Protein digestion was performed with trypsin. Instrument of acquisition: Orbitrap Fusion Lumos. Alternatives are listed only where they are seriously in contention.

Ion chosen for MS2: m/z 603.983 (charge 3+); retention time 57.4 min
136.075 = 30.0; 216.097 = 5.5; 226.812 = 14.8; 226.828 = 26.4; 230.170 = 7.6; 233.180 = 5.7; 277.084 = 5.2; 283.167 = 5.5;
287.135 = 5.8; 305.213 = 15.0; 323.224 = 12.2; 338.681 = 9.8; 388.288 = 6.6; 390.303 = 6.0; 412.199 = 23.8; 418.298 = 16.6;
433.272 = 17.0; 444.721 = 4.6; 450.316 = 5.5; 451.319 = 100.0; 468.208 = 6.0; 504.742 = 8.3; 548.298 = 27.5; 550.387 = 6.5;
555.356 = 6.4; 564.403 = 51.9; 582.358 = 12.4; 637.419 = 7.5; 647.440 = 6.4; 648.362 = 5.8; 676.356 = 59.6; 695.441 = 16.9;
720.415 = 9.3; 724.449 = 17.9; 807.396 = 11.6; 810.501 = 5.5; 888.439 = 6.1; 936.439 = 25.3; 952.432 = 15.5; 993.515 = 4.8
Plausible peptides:
1) [TMTpro]-QDQM[Oxidation]EYMLK[TMTpro] [0.90]
2) [TMTpro]-QDQMEYM[Oxidation]LK[TMTpro] [0.10]
These differ only in where the modification sits.
Molecular formula: C66[13C]14H130N14[15N]4O24S2
Share of listed intensity explained: 55%
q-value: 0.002
Observed mass: 1808.927 Da
Interpreted peaks for the leading candidate:
136.075: Y immonium
277.084: internal-M[Oxidation]E
305.213: tag ion
433.272: b1
451.319: y1
548.298: b2
564.403: y2
648.362: a3
676.356: b3
695.441: y3
888.439: b5-CH4SO
952.432: b5